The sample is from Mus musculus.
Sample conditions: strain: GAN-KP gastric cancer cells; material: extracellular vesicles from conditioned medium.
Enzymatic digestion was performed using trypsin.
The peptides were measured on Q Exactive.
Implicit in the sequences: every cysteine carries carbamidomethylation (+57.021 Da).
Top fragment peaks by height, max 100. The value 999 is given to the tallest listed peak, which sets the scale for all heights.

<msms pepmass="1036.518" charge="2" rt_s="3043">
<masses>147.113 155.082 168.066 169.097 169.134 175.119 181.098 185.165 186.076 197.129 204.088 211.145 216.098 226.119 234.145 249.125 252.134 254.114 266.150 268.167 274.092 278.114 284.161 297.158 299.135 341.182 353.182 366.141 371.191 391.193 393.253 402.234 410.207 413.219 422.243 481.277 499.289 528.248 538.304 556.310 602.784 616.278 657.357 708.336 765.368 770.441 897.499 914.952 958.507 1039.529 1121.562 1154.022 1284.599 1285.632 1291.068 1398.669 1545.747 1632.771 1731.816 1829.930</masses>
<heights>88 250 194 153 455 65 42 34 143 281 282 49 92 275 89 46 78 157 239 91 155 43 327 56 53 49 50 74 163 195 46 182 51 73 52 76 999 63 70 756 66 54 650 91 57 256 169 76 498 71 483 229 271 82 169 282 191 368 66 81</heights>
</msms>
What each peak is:
y1 +K	147.113
y2 +S	234.145
y4 +PA	402.234
y5 +P	499.289
y6 +G	556.310
y7 +T	657.357
y8 +I	770.441
y10 +GM	958.507
y11 +Y	1121.562
y13 +NY	1398.669
y14 +F	1545.747
y15 +S	1632.771
y17²⁺ +PV	914.952
b4	341.182
y5-H2O	481.277
y6-H2O	538.304
b2-H2O	155.082
b3-H2O	226.119
b5-H2O	422.243
int AP	169.097
int PV-CO	169.134
int PV	197.129
int GPP	252.134
int PPA	266.150
int APV	268.167
int NY	278.114
int PVS	284.161
int TGPP	353.182
int PVSFNY	708.336
Match: ATAPVSFNYYGMITGPPASK
Confidence in the match: 99%
Other contenders: none
Modified residues: none | Elemental formula: C95H142N22O28S | Theoretical neutral mass: 2071.0085 Da | Intensity explained: 69% | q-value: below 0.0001